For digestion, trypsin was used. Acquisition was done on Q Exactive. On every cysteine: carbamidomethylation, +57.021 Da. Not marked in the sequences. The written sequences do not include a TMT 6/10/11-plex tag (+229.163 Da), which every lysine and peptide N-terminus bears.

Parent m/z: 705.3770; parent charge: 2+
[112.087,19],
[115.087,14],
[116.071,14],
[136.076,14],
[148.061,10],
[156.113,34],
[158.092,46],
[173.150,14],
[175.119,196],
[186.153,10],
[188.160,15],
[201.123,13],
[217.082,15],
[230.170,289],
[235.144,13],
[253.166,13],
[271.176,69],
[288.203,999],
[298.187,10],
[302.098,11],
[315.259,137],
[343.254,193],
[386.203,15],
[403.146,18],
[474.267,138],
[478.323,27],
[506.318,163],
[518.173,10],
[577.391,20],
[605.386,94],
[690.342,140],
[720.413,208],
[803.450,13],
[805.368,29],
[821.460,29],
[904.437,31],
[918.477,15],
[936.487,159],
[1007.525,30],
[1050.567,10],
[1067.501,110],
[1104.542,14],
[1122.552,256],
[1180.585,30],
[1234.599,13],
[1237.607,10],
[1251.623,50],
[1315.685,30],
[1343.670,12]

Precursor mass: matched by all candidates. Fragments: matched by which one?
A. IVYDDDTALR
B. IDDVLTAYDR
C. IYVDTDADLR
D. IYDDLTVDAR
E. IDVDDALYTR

Answer: C

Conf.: 0.99
Peak annotations: 175.119 y1, 288.203 y2, 474.267 y4, 690.342 y6, 805.368 y7, 904.437 y8, 1067.501 y9, 343.254 b1, 506.318 b2, 605.386 b3, 720.413 b4, 821.460 b5, 936.487 b6, 1007.525 b7, 1122.552 b8, 158.092 y1-NH3, 271.176 y2-NH3, 386.203 y3-NH3, 803.450 b5-H2O, 918.477 b6-H2O, 1104.542 b8-H2O, 315.259 a1, 478.323 a2, 577.391 a3, 217.082 int DT, 302.098 int DAD, 403.146 int DTDA, 112.087 imm(R-NH3), 136.076 imm(Y), 230.170 cleaved tag